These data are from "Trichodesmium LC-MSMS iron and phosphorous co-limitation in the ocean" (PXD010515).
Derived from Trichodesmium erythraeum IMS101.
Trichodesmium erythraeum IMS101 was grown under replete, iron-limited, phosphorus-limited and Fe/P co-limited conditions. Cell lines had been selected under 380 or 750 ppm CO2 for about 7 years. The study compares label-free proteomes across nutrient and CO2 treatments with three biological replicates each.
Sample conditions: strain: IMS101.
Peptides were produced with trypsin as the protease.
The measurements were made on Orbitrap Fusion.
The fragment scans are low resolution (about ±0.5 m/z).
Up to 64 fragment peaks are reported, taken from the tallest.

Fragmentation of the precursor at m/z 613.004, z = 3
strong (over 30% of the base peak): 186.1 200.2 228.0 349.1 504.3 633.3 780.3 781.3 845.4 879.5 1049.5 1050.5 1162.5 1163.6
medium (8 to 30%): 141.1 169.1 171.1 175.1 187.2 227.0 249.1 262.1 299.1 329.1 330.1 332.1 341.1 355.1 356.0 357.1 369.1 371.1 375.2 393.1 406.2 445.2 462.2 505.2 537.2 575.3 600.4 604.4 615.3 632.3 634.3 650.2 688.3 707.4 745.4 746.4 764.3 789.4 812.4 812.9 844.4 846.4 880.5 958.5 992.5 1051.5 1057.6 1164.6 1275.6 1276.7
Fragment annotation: 175.1 [y1 +R]; 262.1 [y2 +S]; 375.2 [y3 +L]; 504.3 [y4 +E]; 633.3 [y5 +E]; 780.3 [y6 +F]; 879.5 [y7 +V]; 992.5 [y8 +I]; 1049.5 [y9 +G]; 1162.5 [y10 +L]; 1275.6 [y11 +L]; 707.4 [y12^2 +H]; 764.3 [y13^2 +N]; 812.4 [y14^2 +P]; 845.4 [b8]; 958.5 [b9 +I]; 1057.6 [b10 +V]; 615.3 [y5-H2O]; 186.1 [a2]; 634.3 [y5+i]; 781.3 [y6+i]; 846.4 [b8+i]; 880.5 [y7+i]; 1050.5 [y9+i]; 1276.7 [y11+i]
Proposed sequence: NVPNHLLGIVFEELSR (99%)
Modified residues: none
Molecular formula: C83H133N23O24
Monoisotopic mass: 1835.9894 Da
Cleavages seen: 14 of 15
Source protein: TauD/TfdA-like domain-containing protein (Tery_2972, Q110E4)
Neutral mass: 1835.990 Da
Order taken from the database: N1-V2